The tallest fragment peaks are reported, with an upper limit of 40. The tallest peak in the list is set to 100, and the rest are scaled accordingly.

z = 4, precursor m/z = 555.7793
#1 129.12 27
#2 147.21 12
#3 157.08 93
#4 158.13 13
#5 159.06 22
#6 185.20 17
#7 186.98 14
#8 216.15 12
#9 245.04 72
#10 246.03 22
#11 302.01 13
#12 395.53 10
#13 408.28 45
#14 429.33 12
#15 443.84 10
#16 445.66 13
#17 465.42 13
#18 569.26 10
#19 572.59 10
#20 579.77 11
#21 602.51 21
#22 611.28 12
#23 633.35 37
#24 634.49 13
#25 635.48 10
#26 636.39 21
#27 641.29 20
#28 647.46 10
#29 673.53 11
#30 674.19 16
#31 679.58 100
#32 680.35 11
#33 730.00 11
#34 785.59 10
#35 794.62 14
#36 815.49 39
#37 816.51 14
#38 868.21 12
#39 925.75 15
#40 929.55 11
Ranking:
1. AIDADFEKADSKNPAHYSIK	near certain, 99%
Monoisotopic mass: 2219.0859 Da
Intensity explained: 60%
Bonds covered: 10 of 19
Observed mass: 2219.088 Da
Annotated peaks:
| m/z | ion |
|---|---|
| 129.12 | y1-H2O |
| 147.21 | y1 |
| 157.08 | a2 |
| 185.20 | b2 |
| 408.28 | y7++ |
| 465.42 | y8++ |
| 633.35 | b6 |
| 634.49 | b6 iso1 |
| 641.29 | y17+++ |
| 647.46 | y5 |
| 679.58 | y18+++ |
| 730.00 | y13++ |
| 785.59 | y14-H2O++ |
| 794.62 | y14++ |
| 815.49 | y7 |
| 816.51 | y7 iso1 |
| 868.21 | y15++ |
| 925.75 | y16++ |
| 929.55 | y8 |

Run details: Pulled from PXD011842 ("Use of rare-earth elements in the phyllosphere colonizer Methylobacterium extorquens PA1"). Organism: Methylorubrum extorquens PA1. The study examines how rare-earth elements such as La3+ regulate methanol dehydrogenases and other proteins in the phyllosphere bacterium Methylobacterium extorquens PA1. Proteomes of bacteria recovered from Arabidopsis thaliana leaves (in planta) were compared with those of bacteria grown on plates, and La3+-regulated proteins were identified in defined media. Sample conditions: strain: PA1; material: bacterial cells; setting: in planta (Arabidopsis thaliana phyllosphere). Peptides were produced with trypsin as the protease. How were the spectra acquired? On Orbitrap Fusion, using HCD. Fragments were measured at unit resolution, so match them within 0.5 m/z.